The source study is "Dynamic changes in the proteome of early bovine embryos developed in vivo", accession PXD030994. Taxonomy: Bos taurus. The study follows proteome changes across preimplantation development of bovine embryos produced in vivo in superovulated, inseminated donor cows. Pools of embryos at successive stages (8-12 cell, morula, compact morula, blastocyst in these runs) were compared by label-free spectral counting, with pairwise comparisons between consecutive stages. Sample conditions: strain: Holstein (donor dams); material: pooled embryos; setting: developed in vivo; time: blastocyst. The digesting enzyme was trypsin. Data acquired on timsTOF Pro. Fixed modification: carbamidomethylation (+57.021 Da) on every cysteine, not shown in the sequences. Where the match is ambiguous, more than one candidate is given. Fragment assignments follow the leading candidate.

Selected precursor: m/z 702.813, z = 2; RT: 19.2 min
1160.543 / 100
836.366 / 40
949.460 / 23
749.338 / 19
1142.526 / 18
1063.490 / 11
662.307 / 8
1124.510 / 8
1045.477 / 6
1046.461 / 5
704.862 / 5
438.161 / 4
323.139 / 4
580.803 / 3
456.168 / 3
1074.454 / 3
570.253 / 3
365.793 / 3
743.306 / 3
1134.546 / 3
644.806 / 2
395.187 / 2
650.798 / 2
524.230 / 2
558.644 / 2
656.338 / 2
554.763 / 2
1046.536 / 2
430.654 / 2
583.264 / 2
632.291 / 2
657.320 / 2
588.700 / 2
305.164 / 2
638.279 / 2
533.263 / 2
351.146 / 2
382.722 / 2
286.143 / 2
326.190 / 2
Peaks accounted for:
| m/z | ion |
|---|---|
| 533.263 | y4 |
| 662.307 | y5 |
| 749.338 | y6 |
| 836.366 | y7 |
| 1063.490 | y9 |
| 1160.543 | y10 |
| 456.168 | b4 |
| 1045.477 | y9-H2O |
| 1046.461 | y9-NH3 |
| 1142.526 | y10-H2O |
| 438.161 | b4-H2O |
| 638.279 | b6-H2O |
What it could be: {"DEPNLSSEQTER": "99%"}
Elemental formula: C55H89N17O26; Matched intensity: 70%; Cleavages seen: 7 of 11; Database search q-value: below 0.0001; Order not shown by the fragments: D1-E2, Q9-R12